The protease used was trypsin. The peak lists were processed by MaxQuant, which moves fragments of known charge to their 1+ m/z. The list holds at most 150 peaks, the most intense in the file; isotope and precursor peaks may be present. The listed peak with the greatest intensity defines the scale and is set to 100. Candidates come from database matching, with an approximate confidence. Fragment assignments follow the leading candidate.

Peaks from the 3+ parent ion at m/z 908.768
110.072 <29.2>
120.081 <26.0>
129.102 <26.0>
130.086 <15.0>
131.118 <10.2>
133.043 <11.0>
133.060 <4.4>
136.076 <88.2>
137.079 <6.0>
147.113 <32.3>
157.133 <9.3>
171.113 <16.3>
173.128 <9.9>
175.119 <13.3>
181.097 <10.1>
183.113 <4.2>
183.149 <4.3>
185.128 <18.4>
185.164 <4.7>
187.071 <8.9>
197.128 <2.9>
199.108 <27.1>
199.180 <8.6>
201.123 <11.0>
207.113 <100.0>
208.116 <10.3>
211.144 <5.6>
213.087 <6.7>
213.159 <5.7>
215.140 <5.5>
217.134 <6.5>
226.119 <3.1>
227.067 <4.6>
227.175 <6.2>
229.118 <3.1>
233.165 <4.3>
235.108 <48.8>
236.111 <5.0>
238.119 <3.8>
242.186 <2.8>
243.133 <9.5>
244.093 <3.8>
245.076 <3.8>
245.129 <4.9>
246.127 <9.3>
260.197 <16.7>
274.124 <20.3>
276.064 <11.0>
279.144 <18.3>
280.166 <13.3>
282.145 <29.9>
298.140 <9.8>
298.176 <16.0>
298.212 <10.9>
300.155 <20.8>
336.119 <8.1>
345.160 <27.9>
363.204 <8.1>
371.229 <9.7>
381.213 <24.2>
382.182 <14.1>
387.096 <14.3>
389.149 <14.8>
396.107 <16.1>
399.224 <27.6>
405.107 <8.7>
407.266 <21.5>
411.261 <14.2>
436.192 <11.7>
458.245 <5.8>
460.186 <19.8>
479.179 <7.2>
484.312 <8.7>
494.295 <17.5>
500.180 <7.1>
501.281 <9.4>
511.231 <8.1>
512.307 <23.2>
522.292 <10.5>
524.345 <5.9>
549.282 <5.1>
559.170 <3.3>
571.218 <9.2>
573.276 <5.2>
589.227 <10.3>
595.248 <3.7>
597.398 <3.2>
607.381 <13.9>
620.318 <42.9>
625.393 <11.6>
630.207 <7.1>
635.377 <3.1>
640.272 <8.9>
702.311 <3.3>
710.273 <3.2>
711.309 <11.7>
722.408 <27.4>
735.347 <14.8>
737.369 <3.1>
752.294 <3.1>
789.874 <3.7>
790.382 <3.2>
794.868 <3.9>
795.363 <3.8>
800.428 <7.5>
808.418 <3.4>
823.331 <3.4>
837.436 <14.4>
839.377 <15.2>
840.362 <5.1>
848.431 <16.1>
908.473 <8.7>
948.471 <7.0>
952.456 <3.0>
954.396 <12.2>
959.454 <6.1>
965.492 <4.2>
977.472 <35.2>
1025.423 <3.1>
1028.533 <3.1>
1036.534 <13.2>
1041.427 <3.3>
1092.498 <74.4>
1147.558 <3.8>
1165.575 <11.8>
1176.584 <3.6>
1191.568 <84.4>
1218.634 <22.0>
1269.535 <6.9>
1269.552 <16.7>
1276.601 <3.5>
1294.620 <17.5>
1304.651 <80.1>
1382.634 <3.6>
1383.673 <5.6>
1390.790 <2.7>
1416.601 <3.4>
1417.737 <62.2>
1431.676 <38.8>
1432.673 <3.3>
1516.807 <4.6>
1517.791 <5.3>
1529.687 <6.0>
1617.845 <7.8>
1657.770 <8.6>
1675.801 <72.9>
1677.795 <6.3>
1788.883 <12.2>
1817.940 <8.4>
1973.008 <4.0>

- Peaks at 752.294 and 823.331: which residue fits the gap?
  Difference 71.037, in line with alanine (A) (residue mass 71.037).

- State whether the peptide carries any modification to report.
  Yes. On the peptide: carbamidomethylation on C5 and deamidation on N17.

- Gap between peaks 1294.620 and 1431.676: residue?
  Gap 137.056: histidine (H), residue mass 137.059.

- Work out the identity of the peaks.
  147.113 [y1+] | 260.197 [y2+] | 407.266 [y3+] | 522.292 [y4+] | 635.377 [y5+] | 722.408 [y6+] | 837.436 [y7+] | 965.492 [y8+] | 1036.534 [y9+] | 1165.575 [y10+] | 1294.620 [y11+] | 1431.676 [y12+] | 789.874 [y13++] | 1675.801 [y14+] | 1788.883 [y15+] | 1973.008 [y17+] | 235.108 [b2+] | 479.179 [b4+] | 752.294 [b6+] | 823.331 [b7+] | 129.102 [y1-H2O+] | 130.086 [y1-NH3+] | 242.186 [y2-H2O+] | 948.471 [y8-NH3+] | 1147.558 [y10-H2O+] | 1276.601 [y11-H2O+] | 207.113 [a2+] | 298.212 [int LAI] | 345.160 [int C[Carbamidomethyl]LA] | 387.096 [int EDC[Carbamidomethyl]-H2O] | 389.149 [int DC[Carbamidomethyl]L] | 405.107 [int EDC[Carbamidomethyl]] | 458.245 [int C[Carbamidomethyl]LAI] | 460.186 [int DC[Carbamidomethyl]LA] | 511.231 [int PFHE] | 640.272 [int PFHEE] | 711.309 [int PFHEEA] | 110.072 [immonium H] | 120.081 [immonium F] | 133.043 [immonium C(cam)] | 136.076 [immonium Y] | 137.079 [immonium Y iso1] | 208.116 [a2+ iso1] | 236.111 [b2+ iso1] | 790.382 [y13++ iso1] | 1432.673 [y12+ iso1]

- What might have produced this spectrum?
  * AYEDC[Carbamidomethyl]LAIIPFHEEAQN[Deamidated]SLDFLK | 99%

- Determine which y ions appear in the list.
  y1, y2, y3, y4, y5, y6, y7, y8, y9, y10, y11, y12, y13, y14, y15 and y17.

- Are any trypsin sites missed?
  It has none.